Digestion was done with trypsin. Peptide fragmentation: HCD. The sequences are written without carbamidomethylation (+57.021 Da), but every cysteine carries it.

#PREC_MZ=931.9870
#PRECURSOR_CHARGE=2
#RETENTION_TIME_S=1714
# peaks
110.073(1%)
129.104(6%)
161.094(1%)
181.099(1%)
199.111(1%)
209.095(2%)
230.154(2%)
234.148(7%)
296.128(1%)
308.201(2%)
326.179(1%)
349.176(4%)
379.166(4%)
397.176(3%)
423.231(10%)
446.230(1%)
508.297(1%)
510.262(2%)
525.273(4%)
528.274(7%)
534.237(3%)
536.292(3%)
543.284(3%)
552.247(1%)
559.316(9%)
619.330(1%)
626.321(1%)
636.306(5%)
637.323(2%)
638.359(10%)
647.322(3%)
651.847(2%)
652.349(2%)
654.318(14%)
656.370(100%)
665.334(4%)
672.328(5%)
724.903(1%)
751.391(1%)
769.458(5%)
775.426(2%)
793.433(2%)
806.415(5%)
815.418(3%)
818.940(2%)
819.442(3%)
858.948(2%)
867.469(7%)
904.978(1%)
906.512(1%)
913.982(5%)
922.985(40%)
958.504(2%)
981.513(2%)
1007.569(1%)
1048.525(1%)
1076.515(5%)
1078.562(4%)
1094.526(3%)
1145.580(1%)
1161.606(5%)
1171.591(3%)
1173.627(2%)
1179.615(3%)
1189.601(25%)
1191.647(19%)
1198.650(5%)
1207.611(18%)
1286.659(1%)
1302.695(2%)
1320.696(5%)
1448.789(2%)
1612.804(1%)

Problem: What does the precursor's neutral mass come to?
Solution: 1861.959 Da, where the mass equals 2 times (m/z − 1.00728).

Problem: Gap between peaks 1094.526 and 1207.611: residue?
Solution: The interval measures 113.085 and matches leucine or isoleucine (L/I), residue mass 113.084.

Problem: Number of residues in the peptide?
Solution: It contains 17 residues.

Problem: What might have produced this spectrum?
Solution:
  EPSTKEPSTHIPPLDSK (99%)

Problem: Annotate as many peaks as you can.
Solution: y6 at 656.37, prec-H2O^2 at 922.99, b11-H2O at 1189.60, y11 at 1191.65, b11 at 1207.61, b6-H2O at 654.32, y6-H2O at 638.36, internal PPLD at 423.23, y5 at 559.32, y16^2 at 867.47, y2 at 234.15, y1-H2O at 129.10, b15-H2O^2 at 806.42, y12 at 1320.70, b10-H2O at 1076.52, b6 at 672.33, y7 at 769.46, b5-H2O at 525.27, y3 at 349.18, internal PSTHI at 536.29, b5 at 543.28, a11 at 1179.62, b4-H2O at 397.18, b10 at 1094.53, b15^2 at 815.42, y15^2 iso1 at 819.44, y12-H2O^2 iso1 at 652.35, y14^2 at 775.43, y12-H2O^2 at 651.85, internal PPLDS at 510.26, y16-NH3^2 at 858.95, y15^2 at 818.94, y12-H2O at 1302.70, b2-H2O at 209.10, internal IPP at 308.20, y13 at 1448.79, internal TK at 230.15, y13^2 at 724.90, y8 at 906.51, b15-NH3 at 1612.80, b3-H2O at 296.13, a2 at 199.11, H immonium at 110.07, y9 at 1007.57, b12-H2O at 1286.66, internal STKE at 446.23